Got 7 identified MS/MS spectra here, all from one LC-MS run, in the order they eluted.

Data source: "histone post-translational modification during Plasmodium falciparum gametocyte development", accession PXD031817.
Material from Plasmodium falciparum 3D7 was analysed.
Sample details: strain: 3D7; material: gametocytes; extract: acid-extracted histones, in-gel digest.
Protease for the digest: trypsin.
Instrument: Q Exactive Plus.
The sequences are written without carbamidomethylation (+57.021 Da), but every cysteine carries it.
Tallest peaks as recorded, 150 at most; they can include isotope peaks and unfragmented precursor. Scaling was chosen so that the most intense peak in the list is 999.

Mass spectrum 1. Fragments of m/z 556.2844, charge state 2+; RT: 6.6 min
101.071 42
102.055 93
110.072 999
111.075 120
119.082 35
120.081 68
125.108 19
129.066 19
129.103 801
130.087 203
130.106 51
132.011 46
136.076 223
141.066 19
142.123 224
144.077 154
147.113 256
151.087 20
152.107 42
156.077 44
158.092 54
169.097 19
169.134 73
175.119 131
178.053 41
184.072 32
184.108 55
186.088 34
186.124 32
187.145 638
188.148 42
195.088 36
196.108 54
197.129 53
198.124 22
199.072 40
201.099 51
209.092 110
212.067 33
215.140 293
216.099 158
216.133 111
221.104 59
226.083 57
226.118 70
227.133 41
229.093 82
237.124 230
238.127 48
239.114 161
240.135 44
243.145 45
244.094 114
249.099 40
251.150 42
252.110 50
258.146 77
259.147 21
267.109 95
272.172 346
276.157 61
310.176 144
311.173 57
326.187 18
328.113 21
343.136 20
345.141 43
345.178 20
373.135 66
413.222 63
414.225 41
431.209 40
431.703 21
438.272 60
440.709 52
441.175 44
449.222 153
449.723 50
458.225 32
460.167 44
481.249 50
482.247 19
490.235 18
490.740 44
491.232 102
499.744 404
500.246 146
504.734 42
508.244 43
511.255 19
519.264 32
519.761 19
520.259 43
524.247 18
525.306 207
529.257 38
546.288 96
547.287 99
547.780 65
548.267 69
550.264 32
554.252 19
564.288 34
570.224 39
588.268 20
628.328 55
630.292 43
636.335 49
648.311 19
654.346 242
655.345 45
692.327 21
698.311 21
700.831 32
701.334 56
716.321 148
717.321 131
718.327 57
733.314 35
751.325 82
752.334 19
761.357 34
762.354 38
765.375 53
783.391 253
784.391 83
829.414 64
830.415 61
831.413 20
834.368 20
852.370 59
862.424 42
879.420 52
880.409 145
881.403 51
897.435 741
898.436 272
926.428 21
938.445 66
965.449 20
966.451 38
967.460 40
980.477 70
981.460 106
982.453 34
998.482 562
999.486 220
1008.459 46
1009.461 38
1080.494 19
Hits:
  ITNEESKYK (confidence 0.99)
Share of listed intensity explained: 54%
Bond coverage: 8 of 8
Marked peaks: immonium E = 102.055 | y1-H2O = 129.103 | y1-NH3 = 130.087 | y1-H2O M+1 = 130.106 | immonium Y = 136.076 | y1 = 147.113 | a2 = 187.145 | a2 M+1 = 188.148 | b2-H2O = 197.129 | internal-SK-H2O = 198.124 | b2 = 215.140 | internal-TN = 216.099 | internal-SK = 216.133 | internal-NE-H2O = 226.083 | internal-NE = 244.094 | y2 = 310.176 | b3-H2O = 311.173 | internal-TNE = 345.141 | internal-ESK = 345.178 | internal-NEE = 373.135 | y3 = 438.272 | y7-NH3++ = 440.709 | y7++ = 449.222 | y7++ M+1 = 449.723 | b4 = 458.225 | internal-NEES = 460.167 | y8-H2O++ = 490.740 | y8-NH3++ = 491.232 | y8++ = 499.744 | y8++ M+1 = 500.246 | internal-ESKY = 508.244 | y4 = 525.306 | p-H2O++ = 547.287 | y5-H2O = 636.335 | y5 = 654.346 | y5 M+1 = 655.345 | y6-H2O = 765.375 | y6 = 783.391 | y6 M+1 = 784.391 | y7-H2O = 879.420 | y7-NH3 = 880.409 | y7 = 897.435 | y7 M+1 = 898.436 | y8-H2O = 980.477 | y8-NH3 = 981.460 | y8 = 998.482 | y8 M+1 = 999.486

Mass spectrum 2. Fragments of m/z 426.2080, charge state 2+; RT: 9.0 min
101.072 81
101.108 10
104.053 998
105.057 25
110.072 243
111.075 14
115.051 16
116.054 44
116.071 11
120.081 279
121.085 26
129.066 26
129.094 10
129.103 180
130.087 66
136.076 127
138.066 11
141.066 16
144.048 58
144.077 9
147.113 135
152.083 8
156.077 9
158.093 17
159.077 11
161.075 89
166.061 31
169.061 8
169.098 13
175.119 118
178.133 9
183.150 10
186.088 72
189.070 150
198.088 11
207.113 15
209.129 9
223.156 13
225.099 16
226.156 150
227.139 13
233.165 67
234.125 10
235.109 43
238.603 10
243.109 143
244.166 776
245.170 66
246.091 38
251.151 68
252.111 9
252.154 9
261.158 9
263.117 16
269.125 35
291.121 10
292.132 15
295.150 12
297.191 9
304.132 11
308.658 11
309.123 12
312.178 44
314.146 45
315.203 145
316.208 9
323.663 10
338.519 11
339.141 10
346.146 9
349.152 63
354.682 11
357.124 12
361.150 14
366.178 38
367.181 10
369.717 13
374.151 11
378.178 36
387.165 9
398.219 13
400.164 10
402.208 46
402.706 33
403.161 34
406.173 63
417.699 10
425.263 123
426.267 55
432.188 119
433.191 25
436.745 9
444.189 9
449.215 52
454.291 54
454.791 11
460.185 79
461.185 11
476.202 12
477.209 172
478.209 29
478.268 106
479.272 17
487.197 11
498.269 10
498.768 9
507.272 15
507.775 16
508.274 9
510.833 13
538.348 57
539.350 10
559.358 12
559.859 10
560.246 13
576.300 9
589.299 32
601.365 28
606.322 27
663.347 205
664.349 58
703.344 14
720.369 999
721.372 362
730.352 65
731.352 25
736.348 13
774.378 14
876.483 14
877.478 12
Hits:
  MGGQYAPK (confidence 0.99)
Share of listed intensity explained: 66%
Bond coverage: 7 of 7
Marked peaks: immonium Q = 101.072 | immonium K = 101.108 | immonium M = 104.053 | immonium M M+1 = 105.057 | internal-GG = 115.051 | y1-H2O = 129.103 | y1-NH3 = 130.087 | immonium Y = 136.076 | y1 = 147.113 | internal-GQ-CO = 158.093 | a2 = 161.075 | internal-AP = 169.098 | internal-GQ = 186.088 | b2 = 189.070 | internal-YA-CO = 207.113 | y2-H2O = 226.156 | y2-NH3 = 227.139 | internal-YA = 235.109 | internal-GGQ = 243.109 | y2 = 244.166 | y2 M+1 = 245.170 | b3 = 246.091 | internal-QY = 292.132 | y5-NH3++ = 295.150 | y3-H2O = 297.191 | y3 = 315.203 | y3 M+1 = 316.208 | y6-NH3++ = 323.663 | internal-GQY = 349.152 | b4-NH3 = 357.124 | b4 = 374.151 | internal-GGQY = 406.173 | p-NH3++ = 417.699 | y4 = 478.268 | y4 M+1 = 479.272 | y5-NH3 = 589.299 | y5 = 606.322 | y6 = 663.347 | y6 M+1 = 664.349 | y7-NH3 = 703.344 | y7 = 720.369 | y7 M+1 = 721.372
Probable second peptide in the scan: FLHSNHILHR, charge 3, m/z 425.24; its peaks: y1 = 175.119 | b2 = 261.158 | y2 = 312.178 | b3 = 398.219 | y3 = 425.263 | y4 = 538.348 | b6 = 736.348 | y7 = 876.483

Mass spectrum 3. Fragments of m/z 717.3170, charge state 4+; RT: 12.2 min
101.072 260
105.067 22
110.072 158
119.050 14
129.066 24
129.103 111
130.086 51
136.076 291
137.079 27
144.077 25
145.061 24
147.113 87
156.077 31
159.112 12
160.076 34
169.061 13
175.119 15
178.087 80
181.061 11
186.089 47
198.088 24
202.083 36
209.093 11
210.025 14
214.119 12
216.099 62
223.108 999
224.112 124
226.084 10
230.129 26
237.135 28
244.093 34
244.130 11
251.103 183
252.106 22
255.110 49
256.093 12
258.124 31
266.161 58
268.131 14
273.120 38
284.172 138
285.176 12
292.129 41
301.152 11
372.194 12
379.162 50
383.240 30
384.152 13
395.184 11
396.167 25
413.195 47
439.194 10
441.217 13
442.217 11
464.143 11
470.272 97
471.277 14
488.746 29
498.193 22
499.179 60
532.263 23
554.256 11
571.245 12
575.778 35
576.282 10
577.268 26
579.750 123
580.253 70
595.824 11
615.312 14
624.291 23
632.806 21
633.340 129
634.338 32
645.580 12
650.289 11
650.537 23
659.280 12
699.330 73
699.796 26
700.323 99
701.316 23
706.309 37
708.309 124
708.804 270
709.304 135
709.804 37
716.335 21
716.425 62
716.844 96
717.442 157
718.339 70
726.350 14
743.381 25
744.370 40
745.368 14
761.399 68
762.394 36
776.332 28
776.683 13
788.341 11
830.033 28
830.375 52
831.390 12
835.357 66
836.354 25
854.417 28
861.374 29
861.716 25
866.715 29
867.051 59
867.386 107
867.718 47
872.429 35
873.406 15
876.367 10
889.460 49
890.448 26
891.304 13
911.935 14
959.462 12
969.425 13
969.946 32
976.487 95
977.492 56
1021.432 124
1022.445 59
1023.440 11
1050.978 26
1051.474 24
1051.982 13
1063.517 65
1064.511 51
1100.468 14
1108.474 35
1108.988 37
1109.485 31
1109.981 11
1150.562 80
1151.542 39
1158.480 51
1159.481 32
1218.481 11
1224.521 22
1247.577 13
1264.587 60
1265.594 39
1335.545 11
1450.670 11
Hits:
  SYQGSQDYDDKESVNSSSQQYSVHK (confidence 0.99)
Share of listed intensity explained: 56%
Bond coverage: 16 of 24
Marked peaks: immonium Q = 101.072 | immonium H = 110.072 | y1-H2O = 129.103 | y1-NH3 = 130.086 | immonium Y = 136.076 | immonium Y M+1 = 137.079 | internal-GS = 145.061 | y1 = 147.113 | internal-QG = 186.089 | internal-SQ-H2O = 198.088 | internal-NS = 202.083 | internal-VN = 214.119 | internal-SQ = 216.099 | a2 = 223.108 | a2 M+1 = 224.112 | internal-VH = 237.135 | internal-QD = 244.093 | internal-DK = 244.130 | b2 = 251.103 | b2 M+1 = 252.106 | internal-QGS-H2O = 255.110 | y2-H2O = 266.161 | internal-QGS = 273.120 | y2 = 284.172 | y2 M+1 = 285.176 | internal-YQ = 292.129 | internal-SVN = 301.152 | y6-H2O++ = 372.194 | b3 = 379.162 | y3 = 383.240 | y4 = 470.272 | y4 M+1 = 471.277 | y8++ = 488.746 | y9++ = 532.263 | y10++ = 575.778 | y10++ M+1 = 576.282 | y11-NH3++ = 624.291 | y11++ = 632.806 | y5 = 633.340 | y5 M+1 = 634.338 | y6-H2O = 743.381 | y6-NH3 = 744.370 | y6-NH3 M+1 = 745.368 | y6 = 761.399 | y22+++ = 830.033 | y22+++ M+1 = 830.375 | y15++ = 854.417 | y7-NH3 = 872.429 | y7 = 889.460 | y16++ = 911.935 | y8-NH3 = 959.462 | y8 = 976.487 | y8 M+1 = 977.492 | y18++ = 1050.978 | y18++ M+1 = 1051.474 | y18++ M+2 = 1051.982 | y9 = 1063.517 | y9 M+1 = 1064.511 | y11-NH3 = 1247.577 | y11 = 1264.587 | y11 M+1 = 1265.594

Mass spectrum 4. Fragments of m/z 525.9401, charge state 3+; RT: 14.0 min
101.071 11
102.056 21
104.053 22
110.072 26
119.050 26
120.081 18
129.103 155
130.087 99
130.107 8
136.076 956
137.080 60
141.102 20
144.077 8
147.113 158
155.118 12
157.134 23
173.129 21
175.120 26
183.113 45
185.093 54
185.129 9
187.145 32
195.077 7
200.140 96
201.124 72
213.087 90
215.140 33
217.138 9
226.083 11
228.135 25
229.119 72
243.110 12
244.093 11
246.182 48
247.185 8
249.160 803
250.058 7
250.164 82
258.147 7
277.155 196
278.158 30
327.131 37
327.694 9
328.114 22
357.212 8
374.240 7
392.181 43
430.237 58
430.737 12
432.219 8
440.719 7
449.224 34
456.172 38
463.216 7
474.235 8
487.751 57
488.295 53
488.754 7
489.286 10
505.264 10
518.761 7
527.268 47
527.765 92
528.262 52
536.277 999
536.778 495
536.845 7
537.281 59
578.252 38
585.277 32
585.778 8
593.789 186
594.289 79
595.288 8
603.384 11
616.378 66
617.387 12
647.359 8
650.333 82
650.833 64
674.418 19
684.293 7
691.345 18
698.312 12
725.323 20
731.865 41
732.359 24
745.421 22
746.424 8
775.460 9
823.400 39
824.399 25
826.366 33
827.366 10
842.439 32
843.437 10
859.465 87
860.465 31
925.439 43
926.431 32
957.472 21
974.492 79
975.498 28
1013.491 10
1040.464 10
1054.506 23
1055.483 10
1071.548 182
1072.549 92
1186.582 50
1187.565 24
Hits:
  LYIDPDNEKNQVK (confidence 0.99)
Share of listed intensity explained: 86%
Bond coverage: 11 of 12
Marked peaks: immonium Q = 101.071 | immonium E = 102.056 | y1-H2O = 129.103 | y1-NH3 = 130.087 | y1-H2O M+1 = 130.107 | immonium Y = 136.076 | immonium Y M+1 = 137.080 | y1 = 147.113 | internal-DP-CO = 185.093 | internal-QV-CO = 200.140 | internal-ID-CO = 201.124 | internal-DP = 213.087 | internal-NE-H2O = 226.083 | internal-QV = 228.135 | internal-ID = 229.119 | internal-NQ = 243.110 | internal-NE = 244.093 | y2 = 246.182 | y2 M+1 = 247.185 | a2 = 249.160 | a2 M+1 = 250.164 | internal-EK = 258.147 | b2 = 277.155 | b2 M+1 = 278.158 | internal-PDN = 327.131 | internal-DPD = 328.114 | y3-NH3 = 357.212 | y3 = 374.240 | internal-YID = 392.181 | y7++ = 430.237 | y7++ M+1 = 430.737 | internal-PDNE = 456.172 | y8++ = 487.751 | b4 = 505.264 | y9-NH3++ = 527.765 | y9++ = 536.277 | y9++ M+1 = 536.778 | y9++ M+2 = 537.281 | y10-NH3++ = 585.277 | y10-NH3++ M+1 = 585.778 | y10++ = 593.789 | y10++ M+1 = 594.289 | y5 = 616.378 | y5 M+1 = 617.387 | y11++ = 650.333 | y11++ M+1 = 650.833 | internal-PDNEKN = 698.312 | y12++ = 731.865 | y6 = 745.421 | y6 M+1 = 746.424 | y7-NH3 = 842.439 | y7-NH3 M+1 = 843.437 | y7 = 859.465 | y7 M+1 = 860.465 | y8-NH3 = 957.472 | y8 = 974.492 | y8 M+1 = 975.498 | y9 = 1071.548 | y9 M+1 = 1072.549 | y10 = 1186.582

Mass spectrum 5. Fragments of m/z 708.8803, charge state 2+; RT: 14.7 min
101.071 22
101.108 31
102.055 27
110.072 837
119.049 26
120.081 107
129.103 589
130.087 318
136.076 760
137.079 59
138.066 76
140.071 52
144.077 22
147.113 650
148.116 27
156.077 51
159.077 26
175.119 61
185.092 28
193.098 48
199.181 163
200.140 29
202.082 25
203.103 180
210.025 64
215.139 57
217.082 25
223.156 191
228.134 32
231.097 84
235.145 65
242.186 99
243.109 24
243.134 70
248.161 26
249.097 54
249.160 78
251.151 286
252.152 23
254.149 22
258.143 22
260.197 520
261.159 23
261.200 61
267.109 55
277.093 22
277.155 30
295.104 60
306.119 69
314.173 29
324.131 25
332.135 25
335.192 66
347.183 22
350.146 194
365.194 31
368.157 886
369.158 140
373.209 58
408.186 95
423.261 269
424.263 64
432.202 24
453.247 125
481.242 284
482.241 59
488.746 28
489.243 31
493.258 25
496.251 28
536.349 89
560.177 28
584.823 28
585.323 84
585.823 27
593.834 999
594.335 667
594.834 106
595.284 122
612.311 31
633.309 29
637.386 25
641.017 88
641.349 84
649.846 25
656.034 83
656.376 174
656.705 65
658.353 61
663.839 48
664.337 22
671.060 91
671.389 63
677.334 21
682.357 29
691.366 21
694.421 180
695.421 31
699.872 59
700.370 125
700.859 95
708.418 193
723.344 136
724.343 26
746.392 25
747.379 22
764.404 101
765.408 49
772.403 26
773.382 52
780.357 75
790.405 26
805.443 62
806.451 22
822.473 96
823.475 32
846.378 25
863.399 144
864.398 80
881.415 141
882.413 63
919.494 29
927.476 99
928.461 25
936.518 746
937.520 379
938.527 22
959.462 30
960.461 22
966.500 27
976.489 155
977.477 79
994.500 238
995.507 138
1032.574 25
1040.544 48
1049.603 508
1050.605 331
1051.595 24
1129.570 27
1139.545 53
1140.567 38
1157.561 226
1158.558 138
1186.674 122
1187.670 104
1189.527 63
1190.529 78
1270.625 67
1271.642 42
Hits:
  TEHLNQGTLYLK (confidence 0.99)
Share of listed intensity explained: 78%
Bond coverage: 10 of 11
Marked peaks: immonium Q = 101.071 | immonium K = 101.108 | immonium E = 102.055 | immonium H = 110.072 | y1-H2O = 129.103 | y1-NH3 = 130.087 | immonium Y = 136.076 | immonium Y M+1 = 137.079 | y1 = 147.113 | y1 M+1 = 148.116 | internal-GT = 159.077 | internal-LN-CO = 200.140 | a2 = 203.103 | internal-TL = 215.139 | internal-HL-CO = 223.156 | internal-LN = 228.134 | b2 = 231.097 | y2-H2O = 242.186 | internal-NQ = 243.109 | internal-EH-H2O = 249.097 | internal-LY-CO = 249.160 | internal-HL = 251.151 | internal-HL M+1 = 252.152 | y2 = 260.197 | y2 M+1 = 261.200 | internal-EH = 267.109 | internal-LY = 277.155 | b3-H2O = 350.146 | internal-HLN = 365.194 | b3 = 368.157 | b3 M+1 = 369.158 | y3 = 423.261 | y3 M+1 = 424.263 | b8-H2O++ = 432.202 | a4 = 453.247 | b4 = 481.242 | b4 M+1 = 482.241 | b9-H2O++ = 488.746 | b9-NH3++ = 489.243 | y4 = 536.349 | y10-H2O++ = 584.823 | y10-NH3++ = 585.323 | y10-NH3++ M+1 = 585.823 | y10++ = 593.834 | y10++ M+1 = 594.335 | y10++ M+2 = 594.834 | b5 = 595.284 | y11-NH3++ = 649.846 | y11++ = 658.353 | y6 = 694.421 | y6 M+1 = 695.421 | p-H2O++ = 699.872 | p-NH3++ = 700.370 | b6 = 723.344 | b6 M+1 = 724.343 | y7-NH3 = 805.443 | y7-NH3 M+1 = 806.451 | y7 = 822.473 | y7 M+1 = 823.475 | b8-H2O = 863.399 | b8-H2O M+1 = 864.398 | b8 = 881.415 | b8 M+1 = 882.413 | y8-NH3 = 919.494 | y8 = 936.518 | y8 M+1 = 937.520 | y8 M+2 = 938.527 | a9 = 966.500 | b9-H2O = 976.489 | b9-NH3 = 977.477 | b9 = 994.500 | b9 M+1 = 995.507 | y9-NH3 = 1032.574 | y9 = 1049.603 | y9 M+1 = 1050.605 | a10 = 1129.570 | b10-H2O = 1139.545 | b10 = 1157.561 | b10 M+1 = 1158.558

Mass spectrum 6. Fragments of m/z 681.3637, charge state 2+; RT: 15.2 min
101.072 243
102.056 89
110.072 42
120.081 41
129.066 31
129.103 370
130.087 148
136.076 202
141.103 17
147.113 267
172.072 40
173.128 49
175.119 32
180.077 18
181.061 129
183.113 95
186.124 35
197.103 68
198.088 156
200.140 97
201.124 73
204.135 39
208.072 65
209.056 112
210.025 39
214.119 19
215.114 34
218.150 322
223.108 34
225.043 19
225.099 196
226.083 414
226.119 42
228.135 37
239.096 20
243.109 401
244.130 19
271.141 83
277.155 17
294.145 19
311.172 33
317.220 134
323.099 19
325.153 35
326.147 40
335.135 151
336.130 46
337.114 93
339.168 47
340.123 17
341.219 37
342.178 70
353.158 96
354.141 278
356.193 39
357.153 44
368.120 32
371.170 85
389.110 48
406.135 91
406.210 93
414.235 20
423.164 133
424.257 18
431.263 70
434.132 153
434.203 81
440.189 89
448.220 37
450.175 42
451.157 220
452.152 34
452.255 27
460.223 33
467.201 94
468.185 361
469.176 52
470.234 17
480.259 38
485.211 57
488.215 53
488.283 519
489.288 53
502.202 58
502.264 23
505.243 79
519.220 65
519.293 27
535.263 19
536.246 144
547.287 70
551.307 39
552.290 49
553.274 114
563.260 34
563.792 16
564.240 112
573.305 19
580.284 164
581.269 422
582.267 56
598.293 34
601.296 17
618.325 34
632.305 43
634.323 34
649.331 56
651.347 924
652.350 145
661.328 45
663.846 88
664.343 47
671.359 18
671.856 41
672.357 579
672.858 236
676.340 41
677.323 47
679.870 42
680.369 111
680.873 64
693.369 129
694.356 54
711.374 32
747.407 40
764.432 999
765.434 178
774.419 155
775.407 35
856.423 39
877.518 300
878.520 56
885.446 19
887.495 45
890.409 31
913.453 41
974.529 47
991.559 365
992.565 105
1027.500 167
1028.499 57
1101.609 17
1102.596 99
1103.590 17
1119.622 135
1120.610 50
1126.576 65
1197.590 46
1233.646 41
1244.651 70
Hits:
  QNQNIIYGNVAK (confidence 0.99)
Share of listed intensity explained: 69%
Bond coverage: 10 of 11
Marked peaks: a1 = 101.072 | y1-H2O = 129.103 | y1-NH3 = 130.087 | immonium Y = 136.076 | y1 = 147.113 | internal-GN = 172.072 | internal-NV-CO = 186.124 | y2-H2O = 200.140 | y2-NH3 = 201.124 | internal-NV = 214.119 | a2 = 215.114 | y2 = 218.150 | b2-H2O = 225.099 | b2-NH3 = 226.083 | internal-NI = 228.135 | b2 = 243.109 | internal-GNV = 271.141 | internal-IY = 277.155 | y3 = 317.220 | internal-YGN = 335.135 | internal-NII = 341.219 | internal-GNVA = 342.178 | b3-H2O = 353.158 | b3-NH3 = 354.141 | internal-QNI = 356.193 | internal-NQN = 357.153 | b3 = 371.170 | y4-NH3 = 414.235 | y4 = 431.263 | internal-YGNV = 434.203 | internal-IYGN = 448.220 | b4-H2O = 467.201 | b4-NH3 = 468.185 | internal-NQNI = 470.234 | b4 = 485.211 | y5 = 488.283 | y5 M+1 = 489.288 | b5-H2O = 580.284 | b5-NH3 = 581.269 | b5-NH3 M+1 = 582.267 | b5 = 598.293 | y6-NH3 = 634.323 | y6 = 651.347 | y6 M+1 = 652.350 | p-H2O++ = 672.357 | p-H2O++ M+1 = 672.858 | b6-H2O = 693.369 | b6-NH3 = 694.356 | b6 = 711.374 | y7-NH3 = 747.407 | y7 = 764.432 | y7 M+1 = 765.434 | y8 = 877.518 | y8 M+1 = 878.520 | b8-H2O = 913.453 | y9-NH3 = 974.529 | y9 = 991.559 | y9 M+1 = 992.565 | b9-H2O = 1027.500 | b9-H2O M+1 = 1028.499 | y10-NH3 = 1102.596 | y10-NH3 M+1 = 1103.590 | y10 = 1119.622 | b10-H2O = 1126.576

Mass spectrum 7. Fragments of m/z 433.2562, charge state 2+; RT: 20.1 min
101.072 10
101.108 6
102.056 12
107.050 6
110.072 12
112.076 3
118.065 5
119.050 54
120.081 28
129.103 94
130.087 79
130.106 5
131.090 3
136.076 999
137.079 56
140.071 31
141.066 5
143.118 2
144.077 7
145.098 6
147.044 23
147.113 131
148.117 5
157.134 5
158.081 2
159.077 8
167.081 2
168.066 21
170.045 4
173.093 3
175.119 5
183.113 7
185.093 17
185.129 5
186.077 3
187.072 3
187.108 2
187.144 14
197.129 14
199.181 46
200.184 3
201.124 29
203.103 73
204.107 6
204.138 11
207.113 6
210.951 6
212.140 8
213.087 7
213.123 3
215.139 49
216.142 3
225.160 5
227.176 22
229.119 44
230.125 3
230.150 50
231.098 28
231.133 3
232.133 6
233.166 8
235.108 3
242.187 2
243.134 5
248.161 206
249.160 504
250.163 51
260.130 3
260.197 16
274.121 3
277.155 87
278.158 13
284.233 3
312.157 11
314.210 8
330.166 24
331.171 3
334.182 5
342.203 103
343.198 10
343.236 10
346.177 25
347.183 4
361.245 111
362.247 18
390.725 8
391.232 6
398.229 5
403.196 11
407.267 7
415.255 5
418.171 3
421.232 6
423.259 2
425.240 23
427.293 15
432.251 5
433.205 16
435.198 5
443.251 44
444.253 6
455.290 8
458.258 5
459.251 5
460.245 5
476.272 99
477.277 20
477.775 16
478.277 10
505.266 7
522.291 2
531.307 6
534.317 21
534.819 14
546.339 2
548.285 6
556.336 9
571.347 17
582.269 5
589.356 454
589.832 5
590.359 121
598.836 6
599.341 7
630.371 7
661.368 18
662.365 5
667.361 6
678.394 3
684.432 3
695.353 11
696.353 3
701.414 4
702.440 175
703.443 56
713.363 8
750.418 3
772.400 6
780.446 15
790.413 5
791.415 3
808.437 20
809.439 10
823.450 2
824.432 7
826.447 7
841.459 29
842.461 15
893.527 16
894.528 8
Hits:
  YLLDITK (confidence 0.99)
Share of listed intensity explained: 80%
Bond coverage: 6 of 6
Marked peaks: immonium K = 101.108 | y1-H2O = 129.103 | y1-NH3 = 130.087 | y1-H2O M+1 = 130.106 | y1-NH3 M+1 = 131.090 | immonium Y = 136.076 | immonium Y M+1 = 137.079 | y1 = 147.113 | y1 M+1 = 148.117 | internal-IT-CO = 187.144 | internal-IT-H2O = 197.129 | internal-LL-CO = 199.181 | internal-LL-CO M+1 = 200.184 | internal-LD-CO = 201.124 | internal-IT = 215.139 | internal-IT M+1 = 216.142 | internal-LL = 227.176 | internal-LD = 229.119 | y4-NH3++ = 230.125 | y2-H2O = 230.150 | y2-NH3 = 231.133 | y2 = 248.161 | a2 = 249.160 | a2 M+1 = 250.163 | b2 = 277.155 | b2 M+1 = 278.158 | internal-DIT-H2O = 312.157 | internal-DIT = 330.166 | internal-DIT M+1 = 331.171 | internal-LLD = 342.203 | y3-H2O = 343.236 | y3 = 361.245 | y3 M+1 = 362.247 | internal-LDIT = 443.251 | internal-LDIT M+1 = 444.253 | internal-LLDI = 455.290 | y4-H2O = 458.258 | y4-NH3 = 459.251 | y4 = 476.272 | y4 M+1 = 477.277 | y4 M+2 = 478.277 | b4 = 505.266 | y5-H2O = 571.347 | y5 = 589.356 | y5 M+1 = 590.359 | y6-H2O = 684.432 | y6 = 702.440 | y6 M+1 = 703.443
Probable second peptide in the scan: TEIIYRDFLK, charge 3, m/z 433.24; its peaks: b2 = 231.098 | y2 = 260.197 | y3 = 407.267 | y4 = 522.291 | y5 = 678.394 | y6 = 841.459